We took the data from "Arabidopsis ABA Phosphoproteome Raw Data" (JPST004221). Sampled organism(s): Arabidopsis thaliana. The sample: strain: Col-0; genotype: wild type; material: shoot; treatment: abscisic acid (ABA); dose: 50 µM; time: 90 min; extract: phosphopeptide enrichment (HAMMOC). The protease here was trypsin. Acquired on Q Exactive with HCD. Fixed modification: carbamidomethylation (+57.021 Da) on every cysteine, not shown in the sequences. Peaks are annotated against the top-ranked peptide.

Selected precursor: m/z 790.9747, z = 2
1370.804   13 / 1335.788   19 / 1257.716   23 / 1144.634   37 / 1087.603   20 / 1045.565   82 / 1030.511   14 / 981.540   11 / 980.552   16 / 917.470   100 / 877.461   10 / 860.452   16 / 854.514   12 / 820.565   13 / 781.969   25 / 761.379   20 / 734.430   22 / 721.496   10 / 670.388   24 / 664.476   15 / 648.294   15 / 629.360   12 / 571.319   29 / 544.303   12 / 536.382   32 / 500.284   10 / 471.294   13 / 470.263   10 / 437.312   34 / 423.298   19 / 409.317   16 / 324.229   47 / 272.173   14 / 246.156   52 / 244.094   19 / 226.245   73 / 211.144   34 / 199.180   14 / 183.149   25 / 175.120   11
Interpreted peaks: 175.120: y1 +R | 246.156: y2 +A | 648.294: y6 | 761.379: y7 +L | 860.452: y8 +V | 917.470: y9 +G | 1045.565: y10 +K | 1144.634: y11 +V | 1257.716: y12 +L | 629.360: y12²⁺ | 1370.804: y13 +I | 734.430: y14²⁺ +P | 211.144: b2 +LP | 324.229: b3 +I | 437.312: b4 +L | 536.382: b5 +V | 664.476: b6 +K | 721.496: b7 +G | 820.565: b8 +V | 1335.788: b13 | 183.149: a2 | 409.317: a4 | 781.969: p-H2O²⁺ | 423.298: int PILV
Leading candidate: LPILVKGVLTGEDAR
ID confidence: high
PTMs: none
Chemical formula: C71H125N19O21
Theoretical neutral mass: 1579.9297 Da
Mass error: +3.2 ppm
Bonds covered: 11 of 14
Neutral mass: 1579.935 Da
Residues whose order the peaks leave open: T10-D13